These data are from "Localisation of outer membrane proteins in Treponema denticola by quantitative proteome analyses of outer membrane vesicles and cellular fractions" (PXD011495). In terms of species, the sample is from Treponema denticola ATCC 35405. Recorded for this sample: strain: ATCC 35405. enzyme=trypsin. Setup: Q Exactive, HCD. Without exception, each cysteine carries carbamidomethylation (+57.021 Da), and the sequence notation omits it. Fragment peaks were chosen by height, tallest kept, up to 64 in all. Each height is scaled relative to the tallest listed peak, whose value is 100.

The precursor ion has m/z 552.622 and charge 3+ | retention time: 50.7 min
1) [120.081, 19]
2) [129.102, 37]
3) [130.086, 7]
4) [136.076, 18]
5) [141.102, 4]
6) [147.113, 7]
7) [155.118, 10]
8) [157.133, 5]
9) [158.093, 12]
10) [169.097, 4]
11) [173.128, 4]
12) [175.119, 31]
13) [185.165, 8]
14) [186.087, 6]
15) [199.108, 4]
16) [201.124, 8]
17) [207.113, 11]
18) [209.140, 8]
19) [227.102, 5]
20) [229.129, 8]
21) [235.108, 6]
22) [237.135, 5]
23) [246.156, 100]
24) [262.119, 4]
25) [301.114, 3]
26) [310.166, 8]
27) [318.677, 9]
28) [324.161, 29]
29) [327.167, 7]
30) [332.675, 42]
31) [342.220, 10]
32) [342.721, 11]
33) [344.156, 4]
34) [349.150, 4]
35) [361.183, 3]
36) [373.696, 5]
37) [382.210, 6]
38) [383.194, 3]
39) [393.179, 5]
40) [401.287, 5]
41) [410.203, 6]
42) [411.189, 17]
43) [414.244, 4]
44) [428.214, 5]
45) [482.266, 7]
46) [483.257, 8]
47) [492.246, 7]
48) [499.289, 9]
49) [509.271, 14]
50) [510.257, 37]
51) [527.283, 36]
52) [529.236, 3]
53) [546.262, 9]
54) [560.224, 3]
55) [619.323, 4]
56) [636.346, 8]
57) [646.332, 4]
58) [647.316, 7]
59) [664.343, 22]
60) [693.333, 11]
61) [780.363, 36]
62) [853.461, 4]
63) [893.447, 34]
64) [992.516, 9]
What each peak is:
y1: 175.119
y2: 246.156
y3: 361.183
y5: 546.262
y6: 693.333
y7: 780.363
y8: 893.447
y9: 992.516
b1: 155.118
b3: 327.167
b4: 428.214
b5: 527.283
b6: 664.343
b6^2: 332.675
b7^2: 382.210
b9^2: 482.266
y1-NH3: 158.093
y2-NH3: 229.129
y3-NH3: 344.156
y5-NH3: 529.236
b4-H2O: 410.203
b4-NH3: 411.189
b5-H2O: 509.271
b5-NH3: 510.257
b6-H2O: 646.332
b6-NH3: 647.316
b6-NH3^2: 324.161
b7-NH3^2: 373.696
a5: 499.289
a6: 636.346
int(TV-CO): 173.128
int(NA): 186.087
int(TV): 201.124
int(SF-CO): 207.113
int(VH-CO): 209.140
int(SF): 235.108
int(VH): 237.135
int(FN): 262.119
int(NAD): 301.114
int(SFN): 349.150
imm(F): 120.081
Proposed peptides:
1) [Delta:H(2)C(2)]-KGDTVHVLSFNADAR	good, 85%
Mods: an acetaldehyde adduct on the N-terminus | Calculated monoisotopic mass: 1654.8427 Da | Matched intensity: 77% | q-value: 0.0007 | Protein's organism: Treponema denticola | Measured neutral mass: 1654.844 Da | Order taken from the database: G2-D3, N11-A12